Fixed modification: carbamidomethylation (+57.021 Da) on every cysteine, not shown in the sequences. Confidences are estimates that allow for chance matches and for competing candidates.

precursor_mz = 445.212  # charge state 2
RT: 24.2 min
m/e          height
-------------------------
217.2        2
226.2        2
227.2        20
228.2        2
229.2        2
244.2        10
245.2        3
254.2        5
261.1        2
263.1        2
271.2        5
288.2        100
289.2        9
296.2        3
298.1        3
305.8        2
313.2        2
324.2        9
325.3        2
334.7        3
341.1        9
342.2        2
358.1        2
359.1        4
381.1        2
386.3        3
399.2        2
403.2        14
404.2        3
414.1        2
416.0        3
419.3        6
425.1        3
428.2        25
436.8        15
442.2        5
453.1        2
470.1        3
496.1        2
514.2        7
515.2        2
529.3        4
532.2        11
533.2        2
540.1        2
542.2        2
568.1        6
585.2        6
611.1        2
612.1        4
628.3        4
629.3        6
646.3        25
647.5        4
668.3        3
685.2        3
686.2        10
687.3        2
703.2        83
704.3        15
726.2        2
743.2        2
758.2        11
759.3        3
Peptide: WGNEDLR
Match confidence: 0.99
Close rivals: -
Mods: none | Formula: C38H56N12O13 | Protein's organism: Bacillus subtilis | Measured neutral mass: 888.409 Da
Peak identities: y2 at 288.2, y6 at 703.2, y5 at 646.3, y6 isotope at 704.3, y3 at 403.2, y4 at 532.2, b2 at 244.2, y6-NH3 at 686.2, b3-NH3 at 341.1, y4-H2O at 514.2, y5-NH3 at 629.3, b5-NH3 at 585.2, y2-NH3 at 271.2, y5-H2O at 628.3, y5 isotope at 647.5, b4-NH3 at 470.1, y3 isotope at 404.2, b3 at 358.1, y4 isotope at 533.2

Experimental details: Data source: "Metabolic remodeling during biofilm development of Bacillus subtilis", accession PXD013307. The biological material was derived from Bacillus subtilis subsp. subtilis NCIB 3610 = ATCC 6051 = DSM 10. The sample: strain: NCIB 3610; material: pellicle biofilm cells; time: 28 h. Enzymatic digestion was performed using trypsin. Fragmentation | HCD. The fragment scans are low resolution (about ±0.5 m/z).